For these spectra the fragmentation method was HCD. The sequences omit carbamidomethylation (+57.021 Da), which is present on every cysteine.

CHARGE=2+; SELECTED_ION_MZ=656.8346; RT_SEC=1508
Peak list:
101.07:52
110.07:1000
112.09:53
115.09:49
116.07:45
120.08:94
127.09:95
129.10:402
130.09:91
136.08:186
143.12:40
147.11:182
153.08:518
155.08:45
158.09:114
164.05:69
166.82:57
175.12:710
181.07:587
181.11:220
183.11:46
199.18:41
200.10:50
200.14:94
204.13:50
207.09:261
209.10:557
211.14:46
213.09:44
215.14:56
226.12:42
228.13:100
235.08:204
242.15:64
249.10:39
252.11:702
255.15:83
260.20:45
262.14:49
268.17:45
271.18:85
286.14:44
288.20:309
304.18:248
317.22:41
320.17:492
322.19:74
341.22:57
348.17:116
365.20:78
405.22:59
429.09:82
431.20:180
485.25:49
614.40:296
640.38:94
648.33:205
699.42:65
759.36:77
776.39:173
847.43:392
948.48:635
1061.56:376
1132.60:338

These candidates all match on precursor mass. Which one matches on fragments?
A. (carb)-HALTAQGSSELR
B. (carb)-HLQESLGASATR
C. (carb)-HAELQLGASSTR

A.

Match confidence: 0.99
Fragment matches: 101.07 imm Q, 110.07 imm H, 112.09 imm R-NH3, 153.08 a1, 158.09 y1-NH3, 175.12 y1, 181.07 b1, 200.10 int(AQ), 215.14 int(LT), 252.11 b2, 271.18 y2-NH3, 288.20 y2, 365.20 b3, 648.33 y6, 759.36 y7-NH3, 776.39 y7, 847.43 y8, 948.48 y9, 1061.56 y10, 1132.60 y11